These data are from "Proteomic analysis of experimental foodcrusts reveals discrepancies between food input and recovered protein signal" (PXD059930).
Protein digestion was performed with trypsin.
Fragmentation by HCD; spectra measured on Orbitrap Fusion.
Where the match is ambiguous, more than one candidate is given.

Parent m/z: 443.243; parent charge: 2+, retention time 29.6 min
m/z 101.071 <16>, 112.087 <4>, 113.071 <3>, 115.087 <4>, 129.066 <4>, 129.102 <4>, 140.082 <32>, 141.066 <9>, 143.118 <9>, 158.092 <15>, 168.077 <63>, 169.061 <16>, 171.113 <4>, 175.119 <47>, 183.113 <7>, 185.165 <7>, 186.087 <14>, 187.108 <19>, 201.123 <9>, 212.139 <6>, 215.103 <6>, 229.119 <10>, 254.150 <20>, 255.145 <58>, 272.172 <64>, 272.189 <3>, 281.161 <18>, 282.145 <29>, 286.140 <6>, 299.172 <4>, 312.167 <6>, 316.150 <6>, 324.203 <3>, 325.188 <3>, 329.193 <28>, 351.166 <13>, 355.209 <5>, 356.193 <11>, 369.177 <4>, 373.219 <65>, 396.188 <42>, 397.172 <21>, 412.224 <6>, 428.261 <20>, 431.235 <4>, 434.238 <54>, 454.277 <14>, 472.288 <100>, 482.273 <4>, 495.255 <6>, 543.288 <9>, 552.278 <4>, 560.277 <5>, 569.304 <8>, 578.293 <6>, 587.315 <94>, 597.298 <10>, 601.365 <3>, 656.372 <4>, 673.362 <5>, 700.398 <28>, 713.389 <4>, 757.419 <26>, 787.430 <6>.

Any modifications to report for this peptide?
No, none.

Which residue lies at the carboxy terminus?
The residue is arginine (R).

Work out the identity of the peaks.
m/z 175.12: y1
m/z 272.17: y2
m/z 373.22: y3
m/z 472.29: y4
m/z 587.32: y5
m/z 700.40: y6
m/z 757.42: y7
m/z 186.09: b2
m/z 299.17: b3
m/z 255.15: y2-NH3
m/z 355.21: y3-H2O
m/z 356.19: y3-NH3
m/z 454.28: y4-H2O
m/z 569.30: y5-H2O
m/z 168.08: b2-H2O
m/z 169.06: b2-NH3
m/z 281.16: b3-H2O
m/z 282.15: b3-NH3
m/z 396.19: b4-H2O
m/z 397.17: b4-NH3
m/z 495.26: b5-H2O
m/z 101.07: a1
m/z 158.09: a2
m/z 434.24: precursor-H2O++
m/z 143.12: GL-CO internal
m/z 171.11: GL internal
m/z 183.11: VT-H2O internal
m/z 187.11: DV-CO internal
m/z 201.12: VT internal
m/z 215.10: DV internal
m/z 229.12: LD internal
m/z 286.14: GLD internal
m/z 316.15: DVT internal
m/z 112.09: imm R-NH3

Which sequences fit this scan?
QGLDVTPR (99%)

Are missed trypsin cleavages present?
None were missed.

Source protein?
Sucrose synthase (SS1, Q42652, Beta vulgaris), residues 269 to 276; the same sequence is also encoded elsewhere (other genes: 2).

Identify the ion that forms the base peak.
m/z 472.288 is labelled y4, which refers to the last 4 residues (VTPR), charge 1+.

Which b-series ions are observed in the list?
b2 and b3.